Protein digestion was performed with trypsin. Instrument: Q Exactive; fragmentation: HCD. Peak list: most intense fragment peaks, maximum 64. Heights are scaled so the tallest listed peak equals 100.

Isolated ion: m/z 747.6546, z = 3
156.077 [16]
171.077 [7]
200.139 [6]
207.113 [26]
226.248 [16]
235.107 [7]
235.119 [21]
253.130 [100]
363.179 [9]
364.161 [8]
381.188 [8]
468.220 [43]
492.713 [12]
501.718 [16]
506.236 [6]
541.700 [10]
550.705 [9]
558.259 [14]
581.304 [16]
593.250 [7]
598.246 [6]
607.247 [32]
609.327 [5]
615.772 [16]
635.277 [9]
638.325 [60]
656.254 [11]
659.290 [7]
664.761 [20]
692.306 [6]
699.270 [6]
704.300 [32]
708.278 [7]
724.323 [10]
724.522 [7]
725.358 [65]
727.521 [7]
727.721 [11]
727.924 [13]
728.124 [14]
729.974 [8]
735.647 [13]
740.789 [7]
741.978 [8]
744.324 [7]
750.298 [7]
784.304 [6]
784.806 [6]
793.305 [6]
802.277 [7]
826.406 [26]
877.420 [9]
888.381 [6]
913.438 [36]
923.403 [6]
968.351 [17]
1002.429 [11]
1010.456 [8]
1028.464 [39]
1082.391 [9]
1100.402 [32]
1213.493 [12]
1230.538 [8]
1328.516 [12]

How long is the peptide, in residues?
The peptide has 20 residues.

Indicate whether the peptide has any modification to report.
Affirmative: phosphorylation on S6.

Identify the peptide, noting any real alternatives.
SFDRES(+79.97)PSNLDSTSGISQPH
Certainty: high

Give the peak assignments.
[(156.077, "y1"), (207.113, "a2"), (235.107, "b2"), (235.119, "y2-18"), (253.130, "y2"), (363.179, "y7^2"), (364.161, "y3-17"), (381.188, "y3"), (468.220, "y4"), (501.718, "b9-98^2"), (506.236, "b4"), (541.700, "b9-18^2"), (550.705, "b9^2"), (558.259, "b10-98^2"), (581.304, "y5"), (598.246, "b10-18^2"), (607.247, "b10^2"), (615.772, "b11-98^2"), (635.277, "b5"), (638.325, "y6"), (656.254, "b11-17^2"), (659.290, "b12-98^2"), (664.761, "b11^2"), (699.270, "b12-18^2"), (704.300, "b6-98"), (708.278, "b12^2"), (725.358, "y7"), (741.978, "p-17^3"), (793.305, "b14-18^2"), (802.277, "b6"), (826.406, "y8"), (888.381, "b8-98"), (913.438, "y9"), (968.351, "b8-18"), (1002.429, "b9-98"), (1010.456, "y10-18"), (1028.464, "y10"), (1082.391, "b9-18"), (1100.402, "b9"), (1213.493, "b10"), (1230.538, "b11-98"), (1328.516, "b11")]